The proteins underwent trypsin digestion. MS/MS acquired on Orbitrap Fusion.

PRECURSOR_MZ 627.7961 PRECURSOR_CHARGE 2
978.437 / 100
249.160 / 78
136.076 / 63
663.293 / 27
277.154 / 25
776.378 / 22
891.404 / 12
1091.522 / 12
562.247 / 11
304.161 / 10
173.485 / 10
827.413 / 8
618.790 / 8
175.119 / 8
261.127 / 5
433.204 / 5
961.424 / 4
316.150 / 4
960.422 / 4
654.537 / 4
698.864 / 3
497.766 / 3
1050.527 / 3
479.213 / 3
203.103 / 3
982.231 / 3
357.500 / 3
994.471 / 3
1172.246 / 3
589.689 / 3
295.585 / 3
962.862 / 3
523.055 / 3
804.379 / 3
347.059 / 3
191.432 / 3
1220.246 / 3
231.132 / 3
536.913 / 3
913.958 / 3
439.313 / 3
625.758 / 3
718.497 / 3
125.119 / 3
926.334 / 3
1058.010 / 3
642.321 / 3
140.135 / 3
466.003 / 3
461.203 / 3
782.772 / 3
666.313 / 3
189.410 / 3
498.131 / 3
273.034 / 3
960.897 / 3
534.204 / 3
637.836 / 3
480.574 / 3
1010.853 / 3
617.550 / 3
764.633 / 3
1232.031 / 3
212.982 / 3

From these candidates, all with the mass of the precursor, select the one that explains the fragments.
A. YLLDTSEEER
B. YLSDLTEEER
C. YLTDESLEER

Best fit: B

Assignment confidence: 0.99
Peak annotations: 136.076 Y immonium; 175.119 y1; 249.160 a2; 277.154 b2; 304.161 y2; 316.150 int(LSD); 433.204 y3; 461.203 b4-H2O; 479.213 b4; 562.247 y4; 618.790 precursor-H2O^2; 663.293 y5; 776.378 y6; 804.379 b7-H2O; 891.404 y7; 960.422 y8-H2O; 961.424 y8-H2O+i; 978.437 y8; 1091.522 y9